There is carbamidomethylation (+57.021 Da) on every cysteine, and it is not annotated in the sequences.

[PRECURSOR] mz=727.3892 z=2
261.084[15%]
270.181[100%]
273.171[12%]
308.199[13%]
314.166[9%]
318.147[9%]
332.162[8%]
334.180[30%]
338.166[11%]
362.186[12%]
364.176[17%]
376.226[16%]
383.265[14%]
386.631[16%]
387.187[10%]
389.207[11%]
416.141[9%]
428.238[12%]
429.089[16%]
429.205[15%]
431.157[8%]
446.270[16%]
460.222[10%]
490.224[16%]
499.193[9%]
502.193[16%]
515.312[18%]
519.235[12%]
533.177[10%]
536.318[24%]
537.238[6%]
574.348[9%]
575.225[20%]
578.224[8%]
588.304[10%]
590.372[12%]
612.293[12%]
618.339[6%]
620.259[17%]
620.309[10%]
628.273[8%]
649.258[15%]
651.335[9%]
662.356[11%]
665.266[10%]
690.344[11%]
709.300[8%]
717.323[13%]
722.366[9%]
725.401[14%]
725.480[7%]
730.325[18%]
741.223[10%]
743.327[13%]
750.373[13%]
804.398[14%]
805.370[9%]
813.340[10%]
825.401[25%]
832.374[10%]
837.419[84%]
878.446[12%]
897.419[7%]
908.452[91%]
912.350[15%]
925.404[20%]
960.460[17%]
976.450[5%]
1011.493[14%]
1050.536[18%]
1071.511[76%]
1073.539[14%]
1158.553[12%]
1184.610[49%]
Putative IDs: {"GLVIYAWDEFLK": "99%"}
Error: -1.0 ppm
Matched intensity: 39%
Measured neutral mass: 1452.764 Da
Specificity: one end was not made by the enzyme
Residues the ladder does not order: G1-V3, E9-K12
Peaks accounted for: b3 = 270.181, internal VIY = 376.226, b4 = 383.265, internal WDE = 431.157, internal AWDE = 502.193, y4 = 536.318, internal WDEF = 578.224, y5 = 651.335, y6 = 837.419, y7 = 908.452, y8 = 1071.511, y9 = 1184.610

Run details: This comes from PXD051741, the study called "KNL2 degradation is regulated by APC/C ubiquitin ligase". The sample analysed here came from Arabidopsis thaliana. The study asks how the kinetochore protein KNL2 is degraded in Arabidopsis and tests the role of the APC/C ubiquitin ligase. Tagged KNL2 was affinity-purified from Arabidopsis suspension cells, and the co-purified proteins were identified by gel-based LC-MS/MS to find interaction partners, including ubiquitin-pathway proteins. Sample details: extract: IgG bead affinity purification, in-gel tryptic digest. Protein cleavage by trypsin. Acquisition was done on maXis.